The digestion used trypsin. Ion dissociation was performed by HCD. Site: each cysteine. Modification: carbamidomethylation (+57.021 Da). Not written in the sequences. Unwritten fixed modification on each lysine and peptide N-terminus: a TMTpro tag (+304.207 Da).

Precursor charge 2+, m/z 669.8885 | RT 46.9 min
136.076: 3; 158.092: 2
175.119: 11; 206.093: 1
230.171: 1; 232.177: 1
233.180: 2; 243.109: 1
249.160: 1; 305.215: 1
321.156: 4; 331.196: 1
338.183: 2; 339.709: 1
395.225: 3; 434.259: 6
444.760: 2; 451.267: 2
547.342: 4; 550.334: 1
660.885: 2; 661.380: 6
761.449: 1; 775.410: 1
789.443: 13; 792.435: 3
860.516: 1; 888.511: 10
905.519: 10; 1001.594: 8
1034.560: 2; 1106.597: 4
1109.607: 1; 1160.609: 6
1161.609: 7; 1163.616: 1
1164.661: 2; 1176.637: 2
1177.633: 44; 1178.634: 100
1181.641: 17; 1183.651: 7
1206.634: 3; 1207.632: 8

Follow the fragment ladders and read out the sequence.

For the precursor at m/z 669.8885 in charge state 2+, the neutral mass is 1337.762 Da.

Beginning at water plus a proton (19.018), read the y ions from the C-terminus:
y1 175.119: +156.101 = R
y2 338.183: +163.064 = Y
y3 451.267: +113.084 = L/I
y4 550.334: +99.067 = V
y6 792.435: +242.101 = a gap that could be N + Q
y7 905.519: +113.084 = L/I
MH+ - last y ion: 433.25 = E with the terminal +304.21

The b series goes from the N-terminus, and its starting value is a proton (1.007):
b1 434.259: +433.252 = E with the terminal +304.21
b2 547.342: +113.083 = L/I
b3 661.380: +114.038 = N
b4 789.443: +128.063 = Q
b5 888.511: +99.068 = V
b6 1001.594: +113.083 = L/I
b7 1164.661: +163.067 = Y
Difference between MH+ less water and the last b ion: 156.10 = R

The matching peptide is ELNQVLYR; 1337.763 Da is its calculated mass. The ladders do not distinguish L from I.

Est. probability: 99%
Explained peaks:
Y immonium	136.08
y1-NH3	158.09
y1	175.12
whole tag	305.22
y2-NH3	321.16
y2	338.18
b1	434.26
y3	451.27
b2	547.34
y4	550.33
precursor-H2O++	660.89
b3	661.38
a4	761.45
y6-NH3	775.41
b4	789.44
y6	792.44
a5	860.52
b5	888.51
y7	905.52
b6	1001.59
b7	1164.66